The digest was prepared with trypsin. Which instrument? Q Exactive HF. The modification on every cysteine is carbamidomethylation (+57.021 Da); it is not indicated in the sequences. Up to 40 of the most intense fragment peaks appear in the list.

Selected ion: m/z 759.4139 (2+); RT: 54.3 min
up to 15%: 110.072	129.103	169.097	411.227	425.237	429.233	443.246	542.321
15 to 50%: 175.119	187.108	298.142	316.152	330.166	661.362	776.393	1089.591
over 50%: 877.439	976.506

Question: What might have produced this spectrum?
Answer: VSELLVTDGTVTGAR
Certainty: 99%
Alternatives: none close

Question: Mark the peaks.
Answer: 175.119 (y1) | 661.362 (y7) | 776.393 (y8) | 877.439 (y9) | 976.506 (y10) | 1089.591 (y11) | 187.108 (b2) | 316.152 (b3) | 429.233 (b4) | 542.321 (b5) | 169.097 (b2-H2O) | 298.142 (b3-H2O) | 411.227 (b4-H2O) | 330.166 (internal-SEL)